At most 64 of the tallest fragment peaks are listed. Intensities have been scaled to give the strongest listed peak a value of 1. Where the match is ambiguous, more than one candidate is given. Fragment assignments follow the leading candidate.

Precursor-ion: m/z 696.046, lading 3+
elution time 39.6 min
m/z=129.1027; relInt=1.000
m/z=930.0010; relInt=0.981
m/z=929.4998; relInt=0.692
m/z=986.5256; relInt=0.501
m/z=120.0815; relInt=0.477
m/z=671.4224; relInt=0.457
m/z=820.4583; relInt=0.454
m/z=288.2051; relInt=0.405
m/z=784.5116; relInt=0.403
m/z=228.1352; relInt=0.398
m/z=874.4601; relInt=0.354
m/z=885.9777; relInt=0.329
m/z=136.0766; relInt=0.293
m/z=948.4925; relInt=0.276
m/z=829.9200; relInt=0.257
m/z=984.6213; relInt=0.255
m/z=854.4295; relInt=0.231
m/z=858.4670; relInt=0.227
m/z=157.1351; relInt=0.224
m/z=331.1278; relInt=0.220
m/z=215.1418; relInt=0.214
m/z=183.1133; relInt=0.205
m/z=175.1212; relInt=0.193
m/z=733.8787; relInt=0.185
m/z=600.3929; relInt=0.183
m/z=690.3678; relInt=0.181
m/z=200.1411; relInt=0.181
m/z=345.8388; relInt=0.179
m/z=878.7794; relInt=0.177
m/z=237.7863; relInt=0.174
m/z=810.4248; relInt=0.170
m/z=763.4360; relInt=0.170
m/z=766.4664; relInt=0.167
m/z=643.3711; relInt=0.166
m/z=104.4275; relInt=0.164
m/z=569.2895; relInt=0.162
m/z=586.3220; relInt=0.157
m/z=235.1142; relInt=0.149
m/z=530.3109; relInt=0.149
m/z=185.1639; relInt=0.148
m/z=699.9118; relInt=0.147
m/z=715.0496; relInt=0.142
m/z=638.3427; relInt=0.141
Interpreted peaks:
175.1212,y1
586.3220,y10++
763.4360,y13++
820.4583,y14++
885.9777,y15++
929.4998,y16++
986.5256,y17++
228.1352,b2
200.1411,a2
930.0010,y16++ isotope
Proposed sequence: INSMNQLLRIEETLTGPR with an M+1 precursor
P(correct): 90%
Next best: none
Modifications: none
Molecular formula: C88H153N27O29S
Theoretical neutral mass: 2084.1048 Da
Matched intensity: 33%
Cleavages seen: 7 of 17
Species: Acididesulfobacillus acetoxydans
Measured neutral mass: 2085.116 Da (M+1 peak)

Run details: Sample organism: Acididesulfobacillus acetoxydans. The sample: strain: DSM 29876; material: cells; medium: anoxic basal medium with glycerol and yeast extract; time: mid-exponential phase; treatment: sulfate as electron acceptor (20 mM sulfate). For digestion, trypsin was used. Instrument used: Orbitrap Exploris 480. Fragmentation used: HCD.